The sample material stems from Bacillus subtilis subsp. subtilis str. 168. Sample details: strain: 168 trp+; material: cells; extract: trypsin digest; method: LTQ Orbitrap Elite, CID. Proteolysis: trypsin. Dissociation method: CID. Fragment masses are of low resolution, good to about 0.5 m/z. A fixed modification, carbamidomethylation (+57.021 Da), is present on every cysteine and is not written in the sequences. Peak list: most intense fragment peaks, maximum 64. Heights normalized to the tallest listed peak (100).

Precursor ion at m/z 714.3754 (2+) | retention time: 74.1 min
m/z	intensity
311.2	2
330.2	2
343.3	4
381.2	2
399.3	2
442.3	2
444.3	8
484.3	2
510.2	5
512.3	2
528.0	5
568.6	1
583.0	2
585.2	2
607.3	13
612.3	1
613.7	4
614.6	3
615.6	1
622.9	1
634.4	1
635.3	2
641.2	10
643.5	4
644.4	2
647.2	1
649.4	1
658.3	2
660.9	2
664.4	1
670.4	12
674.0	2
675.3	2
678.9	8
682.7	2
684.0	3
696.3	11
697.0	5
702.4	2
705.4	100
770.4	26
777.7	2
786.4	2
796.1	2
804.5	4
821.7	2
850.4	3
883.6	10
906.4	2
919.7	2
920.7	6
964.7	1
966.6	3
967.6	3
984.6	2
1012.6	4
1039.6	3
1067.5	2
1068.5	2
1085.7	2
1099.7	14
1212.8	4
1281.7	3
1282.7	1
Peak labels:
343.3 y3
444.3 y4
607.3 y5
770.4 y6
883.6 y7
1012.6 y8
1099.7 y9
1212.8 y10
658.3 b6
984.6 b8
804.5 b7-NH3
966.6 b8-H2O
967.6 b8-NH3
1067.5 b9-H2O
1068.5 b9-NH3
705.4 prec-H2O++
Sequences that fit:
* QSISEIYYTPVK | 99%
Modifications: none | Molecular formula: C66H102N14O21 | Calculated monoisotopic mass: 1426.7344 Da | Backbone bonds with an ion: 8 of 11 | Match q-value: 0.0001 | Protein match: Cell division protein DivIB (divIB, P16655) | Residues: 183-194 | Precursor neutral mass: 1426.736 Da | Order taken from the database: Q1-S2, P10-K12